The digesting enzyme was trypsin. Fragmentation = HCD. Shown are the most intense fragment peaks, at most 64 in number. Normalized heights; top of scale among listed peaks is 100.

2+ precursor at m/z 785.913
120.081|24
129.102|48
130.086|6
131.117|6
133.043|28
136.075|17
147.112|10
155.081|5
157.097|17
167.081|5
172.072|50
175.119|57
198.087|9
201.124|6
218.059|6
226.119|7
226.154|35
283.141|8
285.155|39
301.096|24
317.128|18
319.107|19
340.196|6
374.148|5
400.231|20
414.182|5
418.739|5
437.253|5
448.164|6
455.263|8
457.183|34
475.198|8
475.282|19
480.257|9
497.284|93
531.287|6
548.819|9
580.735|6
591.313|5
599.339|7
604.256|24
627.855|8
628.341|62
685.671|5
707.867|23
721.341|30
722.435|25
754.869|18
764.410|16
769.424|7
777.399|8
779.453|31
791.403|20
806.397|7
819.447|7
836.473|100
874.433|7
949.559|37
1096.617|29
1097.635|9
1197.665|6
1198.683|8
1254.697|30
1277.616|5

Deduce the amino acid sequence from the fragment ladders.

Precursor neutral mass is 1569.811 Da (m/z 785.913, charge state 2+).

y-ion ladder, read starting at the C-terminus, from H2O plus a proton (19.018):
y1 175.119: +156.101 = R
y3 400.231: +225.112 = a gap that may be P + Q (this step gives no order)
y4 497.284: +97.053 = P
y6 722.435: +225.151 = a gap that may be K + P (this step gives no order)
y7 779.453: +57.018 = G
y8 836.473: +57.020 = G
y9 949.559: +113.086 = L/I
y10 1096.617: +147.058 = F
y11 1197.665: +101.048 = T
y12 1254.697: +57.032 = G
From the last y ion to the intact peptide (MH+): 316.12 = a gap that may be C(+57.02) + R (this step gives no order)

b series (read from the N-terminus; start 1.007, a proton):
b? 157.097: +156.090 = a gap that may be R, or G + V (this step gives no order)
b? 317.128: +160.031 = C(+57.02)
b? 374.148: +57.020 = G
b? 475.198: +101.050 = T

Sequence with mass gaps: <156.090>C(+57.02)GTFLGG<225.151>P<225.112>R. Each L may be isoleucine.

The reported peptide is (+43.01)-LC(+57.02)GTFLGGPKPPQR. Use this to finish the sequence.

156.090 Da is (+43.01)-L, whose residues add up to 156.090.
225.151 Da is PK, whose residues add up to 225.148.
225.112 Da is PQ, whose residues add up to 225.111.
Whole peptide: calculated 1569.809 Da, measured 1569.811.

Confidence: 0.99
Assigned peaks:
120.081	immonium F
129.102	a1
133.043	immonium C(cam)
155.081	GP internal
157.097	b1
175.119	y1
218.059	C(+57.02)G internal
226.119	PQ internal
226.154	PK internal
301.096	C(+57.02)GT-H2O internal
317.128	b2
319.107	C(+57.02)GT internal
340.196	GGPK internal
374.148	b3
400.231	y3
418.739	y8²⁺
457.183	b4-H2O
475.198	b4
475.282	y9²⁺
480.257	y4-NH3
497.284	y4
548.819	y10²⁺
599.339	y11²⁺
604.256	b5-H2O
627.855	y12²⁺
707.867	y13²⁺
722.435	y6
777.399	precursor-NH3²⁺
779.453	y7
819.447	y8-NH3
836.473	y8
949.559	y9
1096.617	y10
1197.665	y11
1254.697	y12